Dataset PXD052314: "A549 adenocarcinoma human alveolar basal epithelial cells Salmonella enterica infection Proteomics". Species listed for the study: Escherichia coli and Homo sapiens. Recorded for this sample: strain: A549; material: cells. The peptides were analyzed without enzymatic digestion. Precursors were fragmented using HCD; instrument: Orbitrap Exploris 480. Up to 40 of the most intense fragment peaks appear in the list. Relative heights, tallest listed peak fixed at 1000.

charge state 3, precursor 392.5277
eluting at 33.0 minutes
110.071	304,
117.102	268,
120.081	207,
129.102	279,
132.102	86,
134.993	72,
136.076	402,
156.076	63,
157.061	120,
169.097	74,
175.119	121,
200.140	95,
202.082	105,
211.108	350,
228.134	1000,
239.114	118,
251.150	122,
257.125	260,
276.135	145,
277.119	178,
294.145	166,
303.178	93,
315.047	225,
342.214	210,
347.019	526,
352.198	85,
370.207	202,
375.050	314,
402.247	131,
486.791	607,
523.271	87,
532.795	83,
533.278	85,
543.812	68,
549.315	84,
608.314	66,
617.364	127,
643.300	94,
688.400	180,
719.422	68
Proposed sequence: KNVADDYIHT
Confidence: 90%
Modifications: none
Chemical formula: C51H78N14O18
Monoisotopic mass: 1174.5619 Da
Mass error: -0.5 ppm
Explained intensity: 22%
Bonds covered: 4 of 9
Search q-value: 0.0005
From protein: Sorting nexin-5 (SNX5, Q9Y5X3)
Protein positions: 238-247
Fragment ions: y2+ (257.125) | y3+ (370.207) | y4+ (533.278) | b3+ (342.214) | b6+ (643.300) | y2-H2O+ (239.114) | y3-H2O+ (352.198) | imm(H) (110.071) | imm(Y) (136.076)